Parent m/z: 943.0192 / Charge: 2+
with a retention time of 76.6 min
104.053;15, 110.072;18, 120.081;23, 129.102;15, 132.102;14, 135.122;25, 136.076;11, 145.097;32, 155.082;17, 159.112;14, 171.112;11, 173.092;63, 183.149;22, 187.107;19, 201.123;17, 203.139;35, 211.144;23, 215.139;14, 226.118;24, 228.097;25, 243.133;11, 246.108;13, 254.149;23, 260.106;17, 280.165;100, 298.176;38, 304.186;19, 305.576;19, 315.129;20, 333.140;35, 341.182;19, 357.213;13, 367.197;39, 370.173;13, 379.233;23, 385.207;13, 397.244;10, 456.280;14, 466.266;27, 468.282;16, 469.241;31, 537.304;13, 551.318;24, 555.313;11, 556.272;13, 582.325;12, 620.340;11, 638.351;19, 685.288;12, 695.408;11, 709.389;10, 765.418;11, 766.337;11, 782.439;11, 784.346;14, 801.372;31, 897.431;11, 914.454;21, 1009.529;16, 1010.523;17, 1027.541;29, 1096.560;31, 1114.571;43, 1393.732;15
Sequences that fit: {"SSASPTGNVLLSPLSVATAL": "90%"}
Modified residues: none
Explained intensity: 47%
Bond coverage: 9 of 19
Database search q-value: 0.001
Taxon: Mus musculus
Precursor neutral mass: 1884.024 Da
Stretches of unproven order: S1-A3, P5-V9, P13-A17
Labelled peaks:
132.102,y1
203.139,y2
228.097,b3-H2O
246.108,b3
280.165,internal LSP-H2O
298.176,internal LSP
304.186,y3
315.129,b4-H2O
333.140,b4
357.213,y4-H2O
370.173,internal PTGN
385.207,internal SPLS
397.244,internal PLSV
456.280,y5-H2O
468.282,internal PLSVA
469.241,internal PTGNV
582.325,internal PTGNVL
784.346,b9-NH3
801.372,b9
897.431,b10-NH3
914.454,b10
1009.529,b11-H2O
1027.541,b11
1096.560,b12-H2O
1114.571,b12
1393.732,b15-H2O

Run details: Source organism: Mus musculus. Sample details: treatment: pulsed SILAC heavy lysine diet. Proteins were cut into peptides with trypsin. Ions fragmented via HCD.